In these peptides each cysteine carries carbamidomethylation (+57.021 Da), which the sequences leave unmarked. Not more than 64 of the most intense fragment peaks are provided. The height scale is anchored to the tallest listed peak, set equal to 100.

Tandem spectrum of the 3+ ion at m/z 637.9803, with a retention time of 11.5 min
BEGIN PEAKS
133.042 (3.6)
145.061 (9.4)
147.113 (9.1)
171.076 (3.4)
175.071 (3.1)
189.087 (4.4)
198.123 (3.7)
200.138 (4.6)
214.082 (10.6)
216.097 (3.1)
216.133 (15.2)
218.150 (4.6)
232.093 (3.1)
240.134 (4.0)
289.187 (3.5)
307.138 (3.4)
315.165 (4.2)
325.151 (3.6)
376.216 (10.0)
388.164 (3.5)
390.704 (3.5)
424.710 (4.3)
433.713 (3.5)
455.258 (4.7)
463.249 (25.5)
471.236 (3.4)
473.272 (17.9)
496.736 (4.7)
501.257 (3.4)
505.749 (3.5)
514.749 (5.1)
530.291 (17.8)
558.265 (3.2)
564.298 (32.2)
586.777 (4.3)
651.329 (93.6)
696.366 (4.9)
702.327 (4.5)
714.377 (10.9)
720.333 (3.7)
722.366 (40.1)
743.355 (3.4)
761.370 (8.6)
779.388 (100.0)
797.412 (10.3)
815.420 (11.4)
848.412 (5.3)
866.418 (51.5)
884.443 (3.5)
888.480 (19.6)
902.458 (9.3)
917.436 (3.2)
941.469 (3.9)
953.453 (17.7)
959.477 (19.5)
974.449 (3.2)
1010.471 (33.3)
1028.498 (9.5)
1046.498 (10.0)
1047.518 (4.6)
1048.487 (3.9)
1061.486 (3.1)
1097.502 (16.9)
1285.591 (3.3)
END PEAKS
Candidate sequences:
  SKGTVGPSTSGSSGASTSSAAK	firm
Mods: none | Calculated mass: 1910.9181 Da | Explained intensity: 90% | Protein match: Uncharacterized protein (100677997, A0A7M7IVL4) | Protein positions: 698-719 | Organism: Nasonia vitripennis | Measured neutral mass: 1910.919 Da | Order taken from the database: S1-K2, G3-V5
Peak assignments: {"145.061": "SG internal", "147.113": "y1+", "171.076": "ST-H2O internal", "175.071": "SS internal", "189.087": "ST internal", "198.123": "b2-H2O+", "200.138": "y2-H2O+", "214.082": "SGS-H2O internal", "216.097": "SGA internal", "216.133": "b2+", "218.150": "y2+", "232.093": "SGS internal", "289.187": "y3+", "315.165": "GTVG internal", "376.216": "y4+", "424.710": "y10-H2O++", "433.713": "y10++", "455.258": "b5-H2O+", "463.249": "y5+", "471.236": "b11-H2O++", "473.272": "b5+", "496.736": "y12-H2O++", "514.749": "b12-H2O++", "530.291": "b6+", "558.265": "b13-H2O++", "564.298": "y6+", "586.777": "b14-H2O++", "651.329": "y7+", "696.366": "b8-H2O+", "714.377": "b8+", "720.333": "y17++", "722.366": "y8+", "761.370": "y9-H2O+", "779.388": "y9+", "797.412": "b9-H2O+", "815.420": "b9+", "848.412": "y10-H2O+", "866.418": "y10+", "884.443": "b10-H2O+", "902.458": "b10+", "941.469": "b11-H2O+", "953.453": "y11+", "959.477": "b11+", "1010.471": "y12+", "1028.498": "b12-H2O+", "1046.498": "b12+", "1097.502": "y13+", "1285.591": "y15+"}

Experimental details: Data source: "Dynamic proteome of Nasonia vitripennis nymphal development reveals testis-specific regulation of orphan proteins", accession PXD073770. Taxon: Nasonia vitripennis. Proteolysis was carried out with trypsin. Which instrument? Q Exactive HF.